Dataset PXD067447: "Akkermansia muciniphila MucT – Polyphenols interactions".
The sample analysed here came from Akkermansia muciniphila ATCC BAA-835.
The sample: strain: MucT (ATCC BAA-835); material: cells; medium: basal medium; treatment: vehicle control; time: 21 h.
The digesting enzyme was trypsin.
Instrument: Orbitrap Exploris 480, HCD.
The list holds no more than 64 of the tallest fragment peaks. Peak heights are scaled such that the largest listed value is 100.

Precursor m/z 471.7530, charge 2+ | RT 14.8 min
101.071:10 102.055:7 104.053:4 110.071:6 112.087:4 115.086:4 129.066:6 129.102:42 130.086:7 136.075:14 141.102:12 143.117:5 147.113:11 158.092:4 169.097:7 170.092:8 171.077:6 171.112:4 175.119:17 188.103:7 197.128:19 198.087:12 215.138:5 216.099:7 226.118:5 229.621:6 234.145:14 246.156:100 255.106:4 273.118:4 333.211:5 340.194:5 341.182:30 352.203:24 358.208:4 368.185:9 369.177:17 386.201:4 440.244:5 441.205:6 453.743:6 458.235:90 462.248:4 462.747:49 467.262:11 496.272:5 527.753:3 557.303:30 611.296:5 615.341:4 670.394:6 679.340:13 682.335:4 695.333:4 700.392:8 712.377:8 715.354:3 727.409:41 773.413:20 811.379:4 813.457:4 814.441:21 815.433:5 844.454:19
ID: QSGLVPDAR (near certain, 99%)
Elemental formula: C39H67N13O14; Monoisotopic mass: 941.4930 Da; Intensity explained: 59%; Protein: TsaA-like domain-containing protein (Amuc_0110, B2ULR1); Protein positions: 20-28; Protein's organism: Akkermansia muciniphila; Neutral mass: 941.491 Da; Stretches of unproven order: P6-D7
Fragment annotation:
101.071: a1+
112.087: immonium R-NH3
143.117: int(GL-CO)
158.092: y1-NH3+
171.112: int(GL)
175.119: y1+
188.103: a2+
197.128: int(VP)
198.087: b2-H2O+
216.099: b2+
229.621: y4++
246.156: y2+
255.106: b3-H2O+
273.118: b3+
358.208: a4+
369.177: b4-NH3+
386.201: b4+
441.205: y4-NH3+
458.235: y4+
462.747: precursor-H2O++
467.262: b5-H2O+
557.303: y5+
670.394: y6+
679.340: b7-H2O+
727.409: y7+
814.441: y8+